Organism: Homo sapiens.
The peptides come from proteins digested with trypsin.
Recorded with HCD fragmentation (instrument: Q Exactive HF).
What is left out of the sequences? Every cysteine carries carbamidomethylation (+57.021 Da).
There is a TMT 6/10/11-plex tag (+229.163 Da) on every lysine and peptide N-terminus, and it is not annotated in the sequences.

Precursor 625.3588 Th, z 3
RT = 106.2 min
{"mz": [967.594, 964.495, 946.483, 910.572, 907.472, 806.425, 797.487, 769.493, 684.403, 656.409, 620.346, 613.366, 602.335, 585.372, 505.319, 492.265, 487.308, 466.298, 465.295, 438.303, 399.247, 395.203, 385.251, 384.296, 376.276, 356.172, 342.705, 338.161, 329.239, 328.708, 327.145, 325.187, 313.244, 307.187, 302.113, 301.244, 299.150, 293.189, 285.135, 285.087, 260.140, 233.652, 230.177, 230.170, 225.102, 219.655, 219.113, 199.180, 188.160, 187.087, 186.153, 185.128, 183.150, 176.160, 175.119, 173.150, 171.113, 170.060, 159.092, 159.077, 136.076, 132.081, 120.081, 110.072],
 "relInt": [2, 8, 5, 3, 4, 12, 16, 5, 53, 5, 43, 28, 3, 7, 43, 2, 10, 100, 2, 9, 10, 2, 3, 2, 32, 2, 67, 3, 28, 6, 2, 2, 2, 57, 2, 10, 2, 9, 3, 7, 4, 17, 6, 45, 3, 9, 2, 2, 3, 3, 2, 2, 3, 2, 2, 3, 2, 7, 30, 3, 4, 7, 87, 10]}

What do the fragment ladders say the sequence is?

The precursor ion at m/z 625.3588 carries charge 3+, so its neutral mass is 1873.055 Da.

Beginning at water plus a proton (19.018), read the y ions from the C-terminus:
y1 376.276: +357.258 = K(+229.16)
y2 505.319: +129.043 = E
y3 620.346: +115.027 = D
y4 806.425: +186.079 = W
y5 907.472: +101.047 = T
y6 964.495: +57.023 = G
The whole peptide (MH+) lies 909.57 above the last y ion, matching a stretch of undetermined residues

b series, reading in from the N-terminus, initial value a proton (1.007):
b1 329.239: +328.232 = V with the terminal +229.16
b2 466.298: +137.059 = H
b3 613.366: +147.068 = F
b4 684.403: +71.037 = A
b5 797.487: +113.084 = L/I
b6 910.572: +113.085 = L/I
b7 967.594: +57.022 = G

The peptide assignment is VHFALLGTWDEK, for which the calculated mass is 1873.050 Da. Note that the steps do not separate L from I.

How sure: 0.99
Fragment assignments:
110.072	imm. H
120.081	imm. F
159.077	GT internal
159.092	imm. W
171.113	LG internal
185.128	AL internal
219.113	FA internal
230.170	tag ion
233.652	b2++
285.135	HF internal
301.244	a1
302.113	WD internal
307.187	b3++
329.239	b1
342.705	b4++
356.172	HFA internal
376.276	y1
395.203	y4-NH3++
399.247	b5++
438.303	a2
466.298	b2
487.308	y2-H2O
505.319	y2
585.372	a3
602.335	y3-H2O
613.366	b3
620.346	y3
656.409	a4
684.403	b4
769.493	a5
797.487	b5
806.425	y4
907.472	y5
910.572	b6
946.483	y6-H2O
964.495	y6
967.594	b7